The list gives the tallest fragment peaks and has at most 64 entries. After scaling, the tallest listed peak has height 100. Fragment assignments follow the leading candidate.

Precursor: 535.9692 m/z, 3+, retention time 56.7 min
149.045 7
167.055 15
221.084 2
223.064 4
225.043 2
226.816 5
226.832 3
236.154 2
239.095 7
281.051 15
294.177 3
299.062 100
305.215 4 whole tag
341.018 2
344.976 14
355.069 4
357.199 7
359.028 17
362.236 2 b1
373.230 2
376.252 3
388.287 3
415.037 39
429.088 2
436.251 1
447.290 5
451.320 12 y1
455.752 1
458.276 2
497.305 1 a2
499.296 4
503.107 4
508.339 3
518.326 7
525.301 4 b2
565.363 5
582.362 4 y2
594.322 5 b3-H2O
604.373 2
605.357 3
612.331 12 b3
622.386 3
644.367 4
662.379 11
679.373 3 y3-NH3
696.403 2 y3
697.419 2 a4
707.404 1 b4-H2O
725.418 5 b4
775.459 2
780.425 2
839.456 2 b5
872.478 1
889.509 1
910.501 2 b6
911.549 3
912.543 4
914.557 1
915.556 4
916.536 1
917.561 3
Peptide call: (tmtpro)-GYSLNANMK(tmtpro) 0.90
Modifications: a TMTpro tag on the N-terminus and a TMTpro tag on K9; Precursor error: +1.0 ppm; Explained intensity: 15%; Taxon: Bdellovibrio bacteriovorus; Precursor neutral mass: 1604.886 Da; Order not shown by the fragments: none

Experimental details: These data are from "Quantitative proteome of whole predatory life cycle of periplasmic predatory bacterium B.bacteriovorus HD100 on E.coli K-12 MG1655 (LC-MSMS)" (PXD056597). Biological source: Bdellovibrio bacteriovorus HD100. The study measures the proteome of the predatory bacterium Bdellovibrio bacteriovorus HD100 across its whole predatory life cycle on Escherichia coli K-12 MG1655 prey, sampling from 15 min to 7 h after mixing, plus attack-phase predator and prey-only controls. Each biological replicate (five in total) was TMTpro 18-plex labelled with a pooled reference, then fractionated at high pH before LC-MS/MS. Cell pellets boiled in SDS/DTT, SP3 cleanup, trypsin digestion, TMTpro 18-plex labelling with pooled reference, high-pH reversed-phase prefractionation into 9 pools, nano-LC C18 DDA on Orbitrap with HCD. Recorded for this sample: strain: HD100 and K-12 MG1655; material: cell pellet; genotype: wild type; medium: Ca/HEPES buffer. The digest was prepared with trypsin. The instrument was Orbitrap Fusion Lumos.